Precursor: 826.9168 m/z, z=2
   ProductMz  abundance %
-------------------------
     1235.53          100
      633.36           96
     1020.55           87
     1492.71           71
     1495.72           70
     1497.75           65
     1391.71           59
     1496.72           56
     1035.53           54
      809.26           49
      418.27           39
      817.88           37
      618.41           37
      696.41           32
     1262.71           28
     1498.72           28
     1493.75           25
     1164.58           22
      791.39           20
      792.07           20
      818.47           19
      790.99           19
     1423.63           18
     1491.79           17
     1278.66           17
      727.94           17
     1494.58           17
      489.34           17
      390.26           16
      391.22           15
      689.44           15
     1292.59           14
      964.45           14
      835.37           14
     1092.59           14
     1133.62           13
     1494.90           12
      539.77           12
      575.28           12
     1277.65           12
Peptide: [TMTpro]-IAEAESDLEESR, confident
PTMs: a TMTpro tag on the N-terminus; Error: -2.1 ppm; Backbone bonds with an ion: 9 of 11; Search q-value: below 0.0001; Residues whose order the peaks leave open: S6-D7, S11-R12
Ion assignments:
390.26	a1
391.22	y3
418.27	b1 or y7²⁺
489.34	b2
618.41	b3
633.36	y5
689.44	b4
817.88	parent-H2O²⁺
818.47	b5
835.37	y7
964.45	y8
1020.55	b7
1035.53	y9
1133.62	b8
1164.58	y10
1235.53	y11
1262.71	b9
1391.71	b10

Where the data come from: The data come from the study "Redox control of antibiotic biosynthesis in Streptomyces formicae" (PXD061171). Sample from Streptomyces formicae. Recorded for this sample: material: whole-cell biomass; medium: SFM agar; time: 5 days growth. The proteins had been digested by trypsin. These are CID spectra acquired on Orbitrap Eclipse. Low-resolution MS/MS; allow 0.5 m/z on fragment masses.